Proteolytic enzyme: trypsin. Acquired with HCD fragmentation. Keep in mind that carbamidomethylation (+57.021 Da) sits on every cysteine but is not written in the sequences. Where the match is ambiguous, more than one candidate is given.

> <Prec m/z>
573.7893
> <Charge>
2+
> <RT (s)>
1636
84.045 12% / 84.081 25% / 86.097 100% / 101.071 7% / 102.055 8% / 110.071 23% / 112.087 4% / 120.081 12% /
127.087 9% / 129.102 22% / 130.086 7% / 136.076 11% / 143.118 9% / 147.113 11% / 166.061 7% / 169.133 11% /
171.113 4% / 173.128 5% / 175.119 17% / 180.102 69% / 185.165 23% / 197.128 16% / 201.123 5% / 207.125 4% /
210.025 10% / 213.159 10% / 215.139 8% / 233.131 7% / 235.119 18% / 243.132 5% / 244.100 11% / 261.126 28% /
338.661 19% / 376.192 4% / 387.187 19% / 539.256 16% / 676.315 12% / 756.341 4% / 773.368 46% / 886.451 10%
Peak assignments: 86.097 is Imm-L/I | 110.071 is Imm-H | 112.087 is Imm-R-NH3 | 136.076 is Imm-Y | 175.119 is y1 | 197.128 is b2-CH4SO | 207.125 is PH-CO internal | 233.131 is a2 | 235.119 is PH internal | 261.126 is b2 | 338.661 is y5(2+) | 376.192 is y3 | 387.187 is y6(2+) | 539.256 is y4 | 676.315 is y5 | 756.341 is y6-NH3 | 773.368 is y6 | 886.451 is y7
Call: LM[Oxidation]LPHYNSR (secure, 99%)
Modified residues: oxidation on M2; Elemental formula: C50H79N15O14S; Calculated monoisotopic mass: 1145.5652 Da; Precursor error: -1.0 ppm; Bonds covered: 6 of 8; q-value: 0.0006; Measured neutral mass: 1145.564 Da; Cleavage: one end was not made by the enzyme; Residues whose order the peaks leave open: L1-M2, N7-S8